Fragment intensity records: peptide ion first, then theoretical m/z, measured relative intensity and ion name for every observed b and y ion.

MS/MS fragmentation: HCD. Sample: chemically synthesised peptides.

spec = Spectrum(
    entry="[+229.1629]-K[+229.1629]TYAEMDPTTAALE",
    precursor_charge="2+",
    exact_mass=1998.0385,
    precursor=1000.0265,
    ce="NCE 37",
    x=[649.347, 1297.686, 748.397, 587.428, 1051.619, 261.145, 697.873, 1182.659, 148.060, 688.476, 798.921, 851.539, 922.576, 834.439, 869.958],
    rel_int=[100, 14, 8, 7, 7, 5, 5, 4, 3, 3, 3, 3, 3, 2, 1],
    label=["b7^2+", "b7", "b9^2+", "b1", "b5", "y2", "b8^2+", "b6", "y1", "b2", "b10^2+", "b3", "b4", "b11^2+", "b12^2+"]
)

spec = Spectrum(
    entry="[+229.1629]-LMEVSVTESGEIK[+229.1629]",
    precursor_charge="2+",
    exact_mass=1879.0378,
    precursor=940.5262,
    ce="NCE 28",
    x=[376.276, 603.337, 343.254, 702.406, 992.546, 489.360, 762.456, 1178.647, 789.438, 888.506, 474.295, 891.498, 675.424, 1277.715, 989.554, 1118.596, 1091.615, 1391.693, 1406.758, 1537.798, 618.402, 1504.777, 1205.629, 1262.650],
    rel_int=[100, 92, 75, 75, 60, 55, 51, 44, 43, 43, 42, 30, 29, 18, 17, 17, 15, 14, 11, 10, 8, 8, 7, 4],
    label=["y1", "b3", "b1", "b4", "y7", "y2", "y5", "y9", "b5", "b6", "b2", "y6", "y4", "y10", "b7", "b8", "y8", "b11", "y11", "y12", "y3", "b12", "b9", "b10"]
)

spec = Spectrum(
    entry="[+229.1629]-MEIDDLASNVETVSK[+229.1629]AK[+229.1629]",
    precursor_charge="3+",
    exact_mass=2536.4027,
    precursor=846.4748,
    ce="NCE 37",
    x=[833.391, 490.253, 891.603, 376.276, 718.364, 447.313, 946.475, 546.363, 1017.512, 361.211, 853.017, 446.305, 603.337, 1220.761, 1091.719, 760.956, 610.884, 990.671, 1218.587, 804.571, 910.530, 495.839, 660.419, 796.475, 1104.544, 717.440, 1046.056, 402.789, 968.044, 1081.574, 1317.656, 1024.586, 1089.107, 1319.830, 1446.698, 1520.905, 1433.873],
    rel_int=[100, 45, 39, 35, 34, 33, 31, 30, 25, 23, 21, 19, 19, 19, 18, 17, 15, 14, 13, 12, 12, 11, 11, 11, 9, 8, 7, 6, 6, 5, 5, 4, 4, 4, 4, 4, 2],
    label=["b5", "b2", "y4", "y1", "b4", "y2", "b6", "y6^2+", "b7", "b1", "y12^2+", "y4^2+", "b3", "y7", "y6", "y10^2+", "y7^2+", "y5", "b9", "y3", "y13^2+", "y5^2+", "y8^2+", "y11^2+", "b8", "y9^2+", "b15^2+", "y3^2+", "y14^2+", "b16^2+", "b10", "y15^2+", "y16^2+", "y8", "b11", "y10", "y9"]
)

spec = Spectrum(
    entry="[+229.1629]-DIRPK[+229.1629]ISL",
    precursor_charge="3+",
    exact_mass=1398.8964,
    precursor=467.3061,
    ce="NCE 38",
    x=[528.361, 345.197, 471.819, 786.529, 307.695, 458.281, 219.134, 614.382, 393.768, 711.435, 689.476],
    rel_int=[100, 74, 43, 10, 9, 9, 7, 4, 2, 2, 1],
    label=["y7^2+", "b1", "y6^2+", "y5", "b3^2+", "b2", "y2", "b3", "y5^2+", "b4", "y4"]
)

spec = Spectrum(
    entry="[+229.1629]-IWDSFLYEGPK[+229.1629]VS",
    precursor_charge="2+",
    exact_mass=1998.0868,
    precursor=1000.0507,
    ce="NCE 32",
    x=[644.361, 716.450, 343.254, 897.995, 947.529, 1008.556, 659.429, 845.493, 878.461, 1355.741, 731.393, 1283.651, 529.334, 1154.608, 1121.640, 1340.672, 1656.847, 1268.709, 1470.768],
    rel_int=[100, 85, 75, 67, 56, 35, 34, 33, 28, 27, 22, 22, 20, 15, 14, 8, 7, 6, 5],
    label=["b3", "y5", "b1", "b11^2+", "b12^2+", "y7", "y4", "y6", "b5", "y10", "b4", "b8", "b2", "b7", "y8", "b9", "y12", "y9", "y11"]
)

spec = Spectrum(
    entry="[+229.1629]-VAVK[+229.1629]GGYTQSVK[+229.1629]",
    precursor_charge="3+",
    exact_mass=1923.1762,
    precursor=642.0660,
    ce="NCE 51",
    x=[400.276, 329.239, 376.276, 499.344, 562.376, 475.344, 485.826, 428.805, 457.315, 567.358, 690.435, 791.482, 617.882, 1068.589, 681.911, 856.602, 970.645, 1011.567, 913.624],
    rel_int=[100, 87, 64, 28, 16, 14, 8, 5, 5, 5, 5, 5, 4, 3, 2, 2, 2, 2, 1],
    label=["b2", "b1", "y1", "b3", "y3", "y2", "b6^2+", "b4^2+", "b5^2+", "b7^2+", "y4", "y5", "b8^2+", "y8", "b9^2+", "b4", "b6", "y7", "b5"]
)

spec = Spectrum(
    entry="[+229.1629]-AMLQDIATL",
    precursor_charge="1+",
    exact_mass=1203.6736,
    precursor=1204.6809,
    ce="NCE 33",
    x=[788.417, 901.501, 432.248, 545.332, 972.539, 673.390, 301.207, 1073.586],
    rel_int=[100, 32, 29, 26, 24, 19, 15, 9],
    label=["b5", "b6", "b2", "b3", "b7", "b4", "b1", "b8"]
)

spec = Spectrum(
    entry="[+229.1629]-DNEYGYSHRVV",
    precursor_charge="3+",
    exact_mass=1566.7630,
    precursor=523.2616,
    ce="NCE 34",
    x=[588.283, 597.347, 817.432, 808.367, 459.240, 510.315, 299.177, 760.410, 255.661, 751.346, 373.256, 345.197, 380.709, 409.219, 490.751, 676.315, 980.495, 971.431, 217.155, 1058.463],
    rel_int=[100, 52, 42, 38, 33, 23, 16, 15, 12, 12, 10, 7, 7, 7, 4, 4, 4, 3, 1, 1],
    label=["b3", "y5", "y7", "b5", "b2", "y4", "y5^2+", "y6", "y4^2+", "b4", "y3", "b1", "y6^2+", "y7^2+", "y8^2+", "b9^2+", "y8", "b6", "y2", "b7"]
)

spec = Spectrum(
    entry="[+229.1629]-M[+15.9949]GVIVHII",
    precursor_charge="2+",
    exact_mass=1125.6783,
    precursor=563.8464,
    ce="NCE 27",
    x=[441.757, 498.299, 745.448, 382.245, 646.380, 245.186, 882.507, 533.295, 481.313],
    rel_int=[100, 44, 24, 8, 7, 5, 5, 2, 1],
    label=["b6^2+", "b7^2+", "b5", "y3", "b4", "y2", "b6", "b3", "y4"]
)

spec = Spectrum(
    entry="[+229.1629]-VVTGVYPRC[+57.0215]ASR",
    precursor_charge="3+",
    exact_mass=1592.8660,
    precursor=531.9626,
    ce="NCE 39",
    x=[586.376, 685.445, 175.119, 633.325, 329.239, 428.307, 710.384, 493.219, 373.690, 529.355, 848.508, 583.790, 551.335, 333.188, 533.267, 455.222, 746.373, 666.868, 909.436, 247.113, 262.151],
    rel_int=[100, 69, 59, 48, 29, 20, 19, 16, 15, 13, 12, 10, 9, 8, 8, 5, 5, 4, 4, 3, 3],
    label=["b4", "b5", "y1", "y11^2+", "b1", "b2", "b11^2+", "y4", "y6^2+", "b3", "b6", "y10^2+", "b8^2+", "y3", "y9^2+", "y7^2+", "y6", "b10^2+", "y7", "y4^2+", "y2"]
)

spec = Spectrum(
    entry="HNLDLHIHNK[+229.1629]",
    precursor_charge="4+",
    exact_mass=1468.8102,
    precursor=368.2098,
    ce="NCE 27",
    x=[480.220, 330.873, 376.276, 439.264, 490.319, 252.109, 293.178, 314.192, 370.734, 365.685, 627.378, 593.304, 365.193, 327.507, 490.757, 553.319, 843.447, 730.363, 365.521, 495.806, 422.227, 740.462, 245.663],
    rel_int=[100, 65, 61, 61, 47, 46, 38, 36, 36, 29, 29, 21, 20, 16, 16, 16, 13, 9, 8, 8, 6, 6, 4],
    label=["b4", "y6^3+", "y1", "y5^2+", "y2", "b2", "y5^3+", "y3^2+", "y4^2+", "b6^2+", "y3", "b5", "b3", "b8^3+", "b8^2+", "y7^2+", "b7", "b6", "b9^3+", "y6^2+", "b7^2+", "y4", "y2^2+"]
)